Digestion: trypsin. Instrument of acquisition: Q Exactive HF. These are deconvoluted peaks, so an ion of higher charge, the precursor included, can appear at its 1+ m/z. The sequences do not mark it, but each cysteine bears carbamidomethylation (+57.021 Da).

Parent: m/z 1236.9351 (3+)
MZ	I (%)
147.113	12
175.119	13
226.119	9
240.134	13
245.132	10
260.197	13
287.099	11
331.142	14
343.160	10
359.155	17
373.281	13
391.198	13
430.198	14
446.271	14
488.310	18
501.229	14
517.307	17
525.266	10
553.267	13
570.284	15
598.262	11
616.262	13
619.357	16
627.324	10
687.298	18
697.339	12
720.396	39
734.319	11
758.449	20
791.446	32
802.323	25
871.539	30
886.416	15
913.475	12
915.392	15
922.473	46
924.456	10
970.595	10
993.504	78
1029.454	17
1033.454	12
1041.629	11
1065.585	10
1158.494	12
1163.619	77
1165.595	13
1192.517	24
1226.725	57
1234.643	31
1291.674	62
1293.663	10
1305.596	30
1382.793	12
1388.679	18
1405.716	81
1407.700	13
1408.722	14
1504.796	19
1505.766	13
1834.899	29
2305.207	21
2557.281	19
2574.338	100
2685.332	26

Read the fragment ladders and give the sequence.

The precursor at m/z 1236.9351 with charge 3+ has a neutral mass of 3707.783 Da.

y series read C-terminus first; origin at water plus a proton (19.018):
y1 147.113: +128.095 = K
y2 260.197: +113.084 = L/I
y3 373.281: +113.084 = L/I
y4 488.310: +115.029 = D
y5 619.357: +131.047 = M
y6 720.396: +101.039 = T
y7 791.446: +71.050 = A
y8 922.473: +131.027 = M
y9 993.504: +71.031 = A
y11 1163.619: +170.115 = a gap, perhaps A + V, or G + L/I
y12 1234.643: +71.024 = A
y13 1291.674: +57.031 = G
y14 1405.716: +114.042 = N
y15 1504.796: +99.080 = V
How far from the last y ion to MH+? 2203.99 = a gap that this step does not resolve

With a proton (1.007) as the starting point, the b ladder from the N-terminus reads:
b ion 359.155: +358.148 = a gap that this step does not resolve
b ion 430.198: +71.043 = A
b ion 501.229: +71.031 = A
b ion 616.262: +115.033 = D
b ion 687.298: +71.036 = A
b ion 802.323: +115.025 = D
b ion 915.392: +113.069 = L/I
b ion 1029.454: +114.062 = N
b ion 1192.517: +163.063 = Y
b ion 1305.596: +113.079 = L/I

The complement of y 1504.796 lies 899.41 from b 1305.596: a gap that this step does not resolve

What the steps support is [358.148]AADADLNYL[899.41]VNGA[170.115]AMATMDLLK; they leave the rest open. Each L may be isoleucine.

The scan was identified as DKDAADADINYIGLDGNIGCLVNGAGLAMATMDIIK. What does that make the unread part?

- DKD: calculated 358.149, observed 358.148
- GLDGNIGC[+57.0215]L: calculated 899.417, observed 899.41
- GL: calculated 170.106, observed 170.115
Total: 3707.784 Da calculated, 3707.783 Da from the precursor.

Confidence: 99%
Peak identities: 1405.716 y14, 993.504 y9, 1163.619 y11, 1291.674 y13, 922.473 y8, 720.396 y6, 791.446 y7, 1234.643 y12, 1305.596 b12, 1834.899 y18, 802.323 b8, 1192.517 b11, 1504.796 y15, 687.298 b7, 488.310 y4, 1388.679 y14-NH3, 1029.454 b10, 359.155 b3, 619.357 y5, 915.392 b9, 501.229 b5, 331.142 int IGC, 430.198 b4, 391.198 int INY, 616.262 b6, 373.281 y3, 260.197 y2, 1165.595 y23-NH3++, 147.113 y1, 287.099 int DGN, 343.160 int DIN, 226.119 b2-H2O